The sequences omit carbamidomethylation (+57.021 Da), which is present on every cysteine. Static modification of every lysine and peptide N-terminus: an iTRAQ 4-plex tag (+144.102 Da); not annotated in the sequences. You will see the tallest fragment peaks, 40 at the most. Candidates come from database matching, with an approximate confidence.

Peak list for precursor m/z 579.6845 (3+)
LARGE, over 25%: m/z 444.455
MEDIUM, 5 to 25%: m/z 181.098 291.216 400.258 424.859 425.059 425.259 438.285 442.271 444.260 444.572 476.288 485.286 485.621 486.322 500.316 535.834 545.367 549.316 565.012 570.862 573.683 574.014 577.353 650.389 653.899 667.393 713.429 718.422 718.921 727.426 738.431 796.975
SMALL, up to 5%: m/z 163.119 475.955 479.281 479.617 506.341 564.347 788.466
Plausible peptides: {"KRPETVATQFK": "99%"}
Elemental formula: C70[13C]9H133N20[15N]3O20
Explained intensity: 27%
Bond coverage: 5 of 10
Taxon: Homo sapiens
Precursor neutral mass: 1736.032 Da
Order not fixed by the main ion series: K1-E4, T5-V6, T8-Q9
Assignments:
precursor-NH3+++ 574.014
y1 291.216
y2 438.285
precursor-H2O+++ 573.683
y4 667.393
b9++ 650.389
y5 738.431
b7++ 535.834
b6++ 500.316
b5-NH3++ 442.271
y3-NH3 549.316
b8-H2O++ 577.353
b4++ 400.258

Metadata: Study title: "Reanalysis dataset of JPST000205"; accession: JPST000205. Sample: Homo sapiens. Sample conditions: strain: HCT116; material: cells; health: colorectal cancer; itraq mix: metastatic clone (116, 117) vs non-metastatic parent clone (114, 115). For digestion, trypsin was used. Analysis was carried out on LTQ Orbitrap Velos.